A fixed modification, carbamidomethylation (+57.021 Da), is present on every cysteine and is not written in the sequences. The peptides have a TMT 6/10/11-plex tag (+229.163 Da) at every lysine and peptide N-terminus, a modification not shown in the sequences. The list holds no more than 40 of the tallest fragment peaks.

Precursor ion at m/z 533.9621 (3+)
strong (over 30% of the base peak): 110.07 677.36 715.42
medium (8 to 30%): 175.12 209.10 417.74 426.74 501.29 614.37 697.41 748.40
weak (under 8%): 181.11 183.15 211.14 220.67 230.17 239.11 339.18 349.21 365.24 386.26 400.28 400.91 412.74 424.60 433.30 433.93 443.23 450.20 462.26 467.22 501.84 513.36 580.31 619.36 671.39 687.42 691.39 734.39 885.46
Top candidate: GVDITHAPIYER, confident, 99%
PTMs: only the fixed ones
Molecular formula: C69[13C]4H115N18[15N]O21
Mass error: +1.6 ppm
Matched intensity: 87%
Bond coverage: 9 of 11
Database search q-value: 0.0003
From protein: ABC transporter ATP-binding protein (DQK91_11760, A0A6P1ZJG6)
Position in protein: 64-75
Neutral mass: 1598.864 Da
Annotated peaks: imm. H = 110.07, y5 = 677.36, b5 = 715.42, b3 = 501.29, y6 = 748.40, b6^2 = 426.74, b5-H2O = 697.41, y1 = 175.12, b4 = 614.37, b6-H2O^2 = 417.74, HA internal = 209.10, b7^2 = 462.26, y7 = 885.46, y5^2 = 339.18, PI-CO internal = 183.15, y3 = 467.22, HA-CO internal = 181.11, y7^2 = 443.23, y4 = 580.31, PI internal = 211.14, cleaved tag = 230.17, y3-NH3 = 450.20, a5 = 687.42, TH internal = 239.11, b2 = 386.26

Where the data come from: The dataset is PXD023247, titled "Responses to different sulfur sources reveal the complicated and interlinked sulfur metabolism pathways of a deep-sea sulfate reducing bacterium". Species of origin: Oceanidesulfovibrio marinus. Cleavage enzyme: trypsin. Instrument: Q Exactive Plus; fragmentation: HCD.